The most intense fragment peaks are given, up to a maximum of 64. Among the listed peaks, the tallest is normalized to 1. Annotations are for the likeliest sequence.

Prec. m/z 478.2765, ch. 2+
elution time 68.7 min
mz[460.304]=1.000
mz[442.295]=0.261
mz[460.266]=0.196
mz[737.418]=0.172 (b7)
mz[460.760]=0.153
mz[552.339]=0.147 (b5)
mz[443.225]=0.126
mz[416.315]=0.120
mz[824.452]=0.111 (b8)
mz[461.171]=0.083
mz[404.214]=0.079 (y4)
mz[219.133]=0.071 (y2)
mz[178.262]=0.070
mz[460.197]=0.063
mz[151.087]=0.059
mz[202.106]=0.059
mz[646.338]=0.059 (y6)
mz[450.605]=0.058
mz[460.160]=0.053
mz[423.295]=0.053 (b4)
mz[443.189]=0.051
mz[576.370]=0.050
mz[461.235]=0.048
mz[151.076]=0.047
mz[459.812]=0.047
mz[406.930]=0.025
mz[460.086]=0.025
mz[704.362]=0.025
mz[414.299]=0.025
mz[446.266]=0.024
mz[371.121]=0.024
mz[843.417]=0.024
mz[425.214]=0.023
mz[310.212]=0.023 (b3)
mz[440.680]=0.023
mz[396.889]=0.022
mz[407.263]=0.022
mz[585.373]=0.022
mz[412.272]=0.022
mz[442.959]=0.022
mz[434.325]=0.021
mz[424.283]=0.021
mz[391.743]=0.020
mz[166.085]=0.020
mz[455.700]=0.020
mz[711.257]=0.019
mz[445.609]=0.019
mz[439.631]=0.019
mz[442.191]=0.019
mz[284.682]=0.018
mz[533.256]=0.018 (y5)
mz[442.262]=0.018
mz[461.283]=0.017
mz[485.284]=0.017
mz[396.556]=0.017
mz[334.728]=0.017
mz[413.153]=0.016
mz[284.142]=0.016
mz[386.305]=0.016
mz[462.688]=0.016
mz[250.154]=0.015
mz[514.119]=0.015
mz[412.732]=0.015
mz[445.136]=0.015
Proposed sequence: LPVLEGQSL
Conf.: 0.99
Molecular formula: C43H74N10O14
Share of listed intensity explained: 18%
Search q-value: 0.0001
Precursor neutral mass: 954.538 Da

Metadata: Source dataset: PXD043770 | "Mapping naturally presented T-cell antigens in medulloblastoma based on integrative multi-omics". The sample was obtained from Homo sapiens. Sample conditions: material: brain tumor tissue; clinical group: medulloblastoma; extract: HLA class I immunoprecipitation (W6/32). No protease was used to prepare these peptides. Mass spectrometer: Orbitrap Fusion Lumos. Fragmentation method: CID.